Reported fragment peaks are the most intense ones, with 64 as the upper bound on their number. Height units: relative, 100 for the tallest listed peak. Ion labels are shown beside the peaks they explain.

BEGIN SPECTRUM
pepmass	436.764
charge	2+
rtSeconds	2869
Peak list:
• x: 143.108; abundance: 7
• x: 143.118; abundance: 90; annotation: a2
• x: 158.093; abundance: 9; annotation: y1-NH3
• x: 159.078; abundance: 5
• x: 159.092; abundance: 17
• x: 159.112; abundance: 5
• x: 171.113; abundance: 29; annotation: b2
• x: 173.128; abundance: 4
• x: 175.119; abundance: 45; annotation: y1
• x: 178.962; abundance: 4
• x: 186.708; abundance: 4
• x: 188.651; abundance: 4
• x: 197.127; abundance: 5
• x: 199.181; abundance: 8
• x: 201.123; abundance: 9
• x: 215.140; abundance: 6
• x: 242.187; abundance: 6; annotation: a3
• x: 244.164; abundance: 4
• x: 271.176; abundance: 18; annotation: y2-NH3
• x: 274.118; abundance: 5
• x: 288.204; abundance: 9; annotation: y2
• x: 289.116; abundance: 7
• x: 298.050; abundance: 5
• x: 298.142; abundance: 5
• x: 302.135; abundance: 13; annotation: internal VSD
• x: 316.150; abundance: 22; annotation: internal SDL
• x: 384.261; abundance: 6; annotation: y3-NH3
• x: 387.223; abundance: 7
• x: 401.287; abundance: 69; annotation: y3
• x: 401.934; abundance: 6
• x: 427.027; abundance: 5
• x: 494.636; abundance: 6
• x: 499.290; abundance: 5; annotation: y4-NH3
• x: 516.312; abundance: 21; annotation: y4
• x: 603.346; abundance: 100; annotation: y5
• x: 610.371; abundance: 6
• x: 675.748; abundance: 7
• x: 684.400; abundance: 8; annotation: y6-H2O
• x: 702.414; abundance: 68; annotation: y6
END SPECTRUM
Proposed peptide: GLVSDLIR
Confidence in the match: 0.99
Chemical formula: C38H69N11O12; Calculated monoisotopic mass: 871.5127 Da; Explained intensity: 78%; Protein: Metal resistance protein YCF1 (MMYC01_204969, A0A175W521); Location: 860-867; Taxon: Madurella mycetomatis; Precursor neutral mass: 871.513 Da

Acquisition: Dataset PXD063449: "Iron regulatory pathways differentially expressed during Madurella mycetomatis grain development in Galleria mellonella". In terms of species, the sample is from Madurella mycetomatis. Recorded for this sample: strain: MM55; material: mycelia; treatment: iron limitation; time: 7 days; medium: iron-deplete yeast nitrogen base with glucose and glutamine, pH 6.5; extract: SDS lysate, FASP tryptic digest. Digestion was done with trypsin. Note that the data were acquired on Q Exactive with HCD fragmentation.